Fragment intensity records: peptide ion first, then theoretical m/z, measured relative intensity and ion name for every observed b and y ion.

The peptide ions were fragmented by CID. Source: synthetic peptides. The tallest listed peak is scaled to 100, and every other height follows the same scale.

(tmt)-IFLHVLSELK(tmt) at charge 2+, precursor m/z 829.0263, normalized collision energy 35
<peaks>
343.2543 : 42.0 b1;
376.2757 : 72.0 y1;
409.7629 : 1.0 y5 2+;
420.2707 : 4.0 b5 2+;
476.8127 : 9.0 b6 2+;
489.3598 : 50.0 y2;
490.3227 : 73.0 b2;
527.8265 : 7.0 y7 2+;
584.3686 : 26.0 y8 2+;
584.8500 : 32.0 b8 2+;
603.4067 : 100.0 b3;
618.4024 : 22.0 y3;
641.3920 : 4.0 b9 2+;
657.9028 : 10.0 y9 2+;
705.4344 : 87.0 y4;
740.4656 : 88.0 b4;
818.5185 : 78.0 y5;
839.5341 : 48.0 b5
</peaks>

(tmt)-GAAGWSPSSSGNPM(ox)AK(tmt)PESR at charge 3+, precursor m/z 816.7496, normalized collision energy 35
<peaks>
262.1510 : 33.3 y2;
488.2463 : 66.7 y4;
580.8184 : 33.3 y8 2+;
672.3667 : 33.3 b5;
759.3987 : 66.7 b6;
845.5042 : 33.3 y5;
981.0012 : 100.0 b16 2+;
981.9807 : 33.3 y16 2+;
1094.0488 : 100.0 b18 2+;
1288.6119 : 33.3 b12
</peaks>

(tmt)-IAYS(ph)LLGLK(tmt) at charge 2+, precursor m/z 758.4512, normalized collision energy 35
<peaks>
343.2543 : 51.2 b1;
376.2757 : 25.6 y1;
386.7783 : 11.6 y5 2+;
414.2914 : 100.0 b2;
489.3598 : 9.3 y2;
546.3813 : 30.2 y3;
577.3547 : 14.0 b3;
659.4653 : 18.6 y4;
744.3531 : 7.0 b4;
772.5494 : 18.6 y5;
857.4371 : 2.3 b5;
939.5477 : 4.7 y6;
970.5212 : 11.6 b6;
1027.5427 : 4.7 b7;
1102.6111 : 2.3 y7;
1140.6267 : 11.6 b8;
1173.6482 : 7.0 y8
</peaks>

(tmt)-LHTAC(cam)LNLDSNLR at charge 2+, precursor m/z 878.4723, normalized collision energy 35
<peaks>
288.2030 : 2.3 y2;
343.2543 : 26.7 b1;
359.1981 : 2.3 y6 2+;
402.2459 : 4.7 y3;
463.2600 : 2.3 b6 2+;
480.3132 : 18.6 b2;
489.2780 : 100.0 y4;
520.2814 : 8.1 b7 2+;
552.7770 : 1.2 y9 2+;
576.8235 : 8.1 b8 2+;
581.3608 : 15.1 b3;
588.2955 : 1.2 y10 2+;
604.3049 : 8.1 y5;
634.3370 : 17.4 b9 2+;
638.8193 : 2.3 y11 2+;
652.3979 : 18.6 b4;
677.8530 : 2.3 b10 2+;
707.3488 : 23.3 y12 2+;
717.3890 : 11.6 y6;
734.8745 : 10.5 b11 2+;
791.4164 : 16.3 b12 2+;
812.4286 : 23.3 b5;
831.4319 : 20.9 y7;
925.5127 : 16.3 b6;
944.5160 : 16.3 y8;
1039.5557 : 16.3 b7;
1104.5466 : 25.6 y9;
1152.6396 : 16.3 b8;
1175.5837 : 50.0 y10;
1267.6666 : 96.5 b9;
1276.6315 : 47.7 y11;
1354.6986 : 3.5 b10;
1413.6903 : 52.3 y12;
1468.7416 : 3.5 b11;
1581.8257 : 11.6 b12
</peaks>

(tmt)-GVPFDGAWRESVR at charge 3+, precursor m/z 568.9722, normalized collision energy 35
<peaks>
175.1190 : 4.0 y1;
287.1917 : 4.0 b1;
361.2194 : 6.0 y3;
386.2601 : 17.0 b2;
416.7249 : 1.0 y6 2+;
480.7541 : 100.0 y8 2+;
490.2620 : 6.0 y4;
538.2676 : 3.0 y9 2+;
608.3273 : 4.0 b9 2+;
630.3813 : 5.0 b4;
660.3282 : 8.0 y11 2+;
672.8485 : 8.0 b10 2+;
716.3646 : 9.0 b11 2+;
745.4082 : 56.0 b5;
765.8987 : 17.0 b12 2+;
802.4297 : 3.0 b6;
873.4668 : 4.0 b7;
960.5010 : 2.0 y8
</peaks>

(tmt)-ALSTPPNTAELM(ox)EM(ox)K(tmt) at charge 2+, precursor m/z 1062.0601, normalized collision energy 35
<peaks>
414.2914 : 25.0 b2;
501.3234 : 37.5 b3;
602.3711 : 100.0 b4;
761.3782 : 37.5 y11 2+;
1011.5672 : 25.0 b8;
1211.6470 : 12.5 b10;
1521.7490 : 75.0 y11
</peaks>

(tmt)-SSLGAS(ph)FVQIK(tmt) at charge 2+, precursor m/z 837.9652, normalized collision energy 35
<peaks>
317.2022 : 9.0 b1;
376.2757 : 100.0 y1;
404.2343 : 14.0 b2;
432.2812 : 3.0 y5 2+;
489.3598 : 54.0 y2;
517.3184 : 25.0 b3;
574.3398 : 16.0 b4;
579.8097 : 3.0 y8 2+;
617.4184 : 53.0 y3;
636.3517 : 7.0 y9 2+;
645.3769 : 25.0 b5;
679.8677 : 7.0 y10 2+;
716.4868 : 48.0 y4;
812.3752 : 9.0 b6;
863.5552 : 53.0 y5;
959.4437 : 34.0 b7;
1030.5536 : 17.0 y6;
1058.5121 : 24.0 b8;
1101.5907 : 4.0 y7;
1158.6122 : 19.0 y8;
1186.5707 : 20.0 b9;
1271.6962 : 9.0 y9;
1299.6548 : 46.0 b10;
1358.7283 : 3.0 y10
</peaks>

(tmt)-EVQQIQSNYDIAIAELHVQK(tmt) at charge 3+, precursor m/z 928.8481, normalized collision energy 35
<peaks>
359.2128 : 11.1 b1;
370.7345 : 11.1 y4 2+;
376.2757 : 100.0 y1;
427.2765 : 5.6 y5 2+;
458.2812 : 11.1 b2;
491.7978 : 22.2 y6 2+;
504.3343 : 50.0 y2;
527.3163 : 11.1 y7 2+;
583.8584 : 5.6 y8 2+;
586.3398 : 22.2 b3;
603.4027 : 55.5 y3;
619.3770 : 5.6 y9 2+;
675.9189 : 27.8 y10 2+;
714.3984 : 44.4 b4;
733.4324 : 22.2 y11 2+;
740.4617 : 83.3 y4;
814.9641 : 11.1 y12 2+;
827.4824 : 66.6 b5;
853.5457 : 44.4 y5;
871.9855 : 22.2 y13 2+;
915.5016 : 16.7 y14 2+;
955.5410 : 61.1 b6;
979.5309 : 11.1 y15 2+;
982.5883 : 33.3 y6;
1042.5730 : 22.2 b7;
1053.6254 : 55.5 y7;
1091.5707 : 44.4 b17 2+;
1100.1022 : 16.7 y17 2+;
1141.1050 : 16.7 b18 2+;
1156.6160 : 27.8 b8;
1164.1315 : 5.6 y18 2+;
1166.7095 : 16.7 y8;
1205.1342 : 11.1 b19 2+;
1213.6656 : 16.7 y19 2+;
1237.7466 : 33.3 y9;
1319.6793 : 5.6 b9;
1434.7063 : 16.7 b10;
1465.8575 : 5.6 y11;
1547.7903 : 5.6 b11;
1618.8274 : 5.6 b12;
1628.9209 : 5.6 y12
</peaks>

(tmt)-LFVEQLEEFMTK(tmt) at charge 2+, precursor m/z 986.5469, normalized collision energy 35
<peaks>
343.2543 : 45.0 b1;
376.2757 : 36.0 y1;
477.3234 : 49.0 y2;
490.3227 : 74.0 b2;
589.3911 : 70.0 b3;
608.3639 : 50.0 y3;
718.4337 : 96.0 b4;
755.4323 : 92.0 y4;
815.4234 : 3.0 y11 2+;
846.4922 : 92.0 b5;
884.4749 : 77.0 y5;
959.5764 : 77.0 b6;
1013.5175 : 87.0 y6;
1088.6189 : 68.0 b7;
1126.6016 : 68.0 y7;
1217.6615 : 79.0 b8;
1254.6602 : 63.0 y8;
1364.7300 : 57.0 b9;
1383.7028 : 100.0 y9;
1482.7711 : 57.0 y10;
1495.7704 : 36.0 b10;
1596.8181 : 21.0 b11;
1629.8396 : 91.0 y11
</peaks>

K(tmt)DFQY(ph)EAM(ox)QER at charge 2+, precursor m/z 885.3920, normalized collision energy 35
<peaks>
304.1616 : 2.0 y2;
432.2201 : 6.0 y3;
473.2921 : 100.0 b2;
560.7493 : 2.0 b6 2+;
579.2555 : 4.0 y4;
596.2679 : 2.0 b7 2+;
620.3605 : 6.0 b3;
650.2927 : 15.0 y5;
669.7856 : 3.0 b8 2+;
733.8149 : 2.0 b9 2+;
748.4191 : 10.0 b4;
779.3352 : 6.0 y6;
798.3362 : 4.0 b10 2+;
991.4488 : 6.0 b5;
1022.3649 : 4.0 y7;
1120.4913 : 25.0 b6;
1150.4235 : 1.0 y8;
1191.5284 : 12.0 b7;
1297.4918 : 52.0 y9;
1338.5638 : 7.0 b8;
1412.5188 : 1.0 y10;
1466.6224 : 2.0 b9;
1595.6650 : 11.0 b10
</peaks>

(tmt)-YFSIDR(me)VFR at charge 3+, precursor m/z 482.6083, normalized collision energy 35
<peaks>
175.1190 : 12.0 y1;
296.1899 : 100.0 y4 2+;
322.1874 : 9.0 y2;
353.7034 : 2.0 y5 2+;
393.2336 : 9.0 b1;
410.2454 : 2.0 y6 2+;
421.2558 : 21.0 y3;
453.7614 : 3.0 y7 2+;
513.2845 : 19.0 b6 2+;
527.2957 : 13.0 y8 2+;
540.3019 : 11.0 b2;
562.8187 : 10.0 b7 2+;
591.3726 : 5.0 y4;
627.3340 : 27.0 b3;
636.3529 : 49.0 b8 2+;
740.4180 : 7.0 b4;
855.4450 : 43.0 b5
</peaks>

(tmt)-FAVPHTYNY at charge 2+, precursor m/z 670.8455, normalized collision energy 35
<peaks>
296.1241 : 7.0 y2;
377.2386 : 8.0 b1;
391.2315 : 17.0 b5 2+;
441.7554 : 51.0 b6 2+;
448.2757 : 11.0 b2;
459.1874 : 6.0 y3;
523.2870 : 28.0 b7 2+;
547.3442 : 100.0 b3;
560.2351 : 6.0 y4;
580.3085 : 76.0 b8 2+;
644.3969 : 3.0 b4;
697.2940 : 2.0 y5;
781.4558 : 38.0 b5;
794.3468 : 57.0 y6;
882.5035 : 20.0 b6;
893.4152 : 2.0 y7;
964.4523 : 1.0 y8;
1045.5668 : 3.0 b7
</peaks>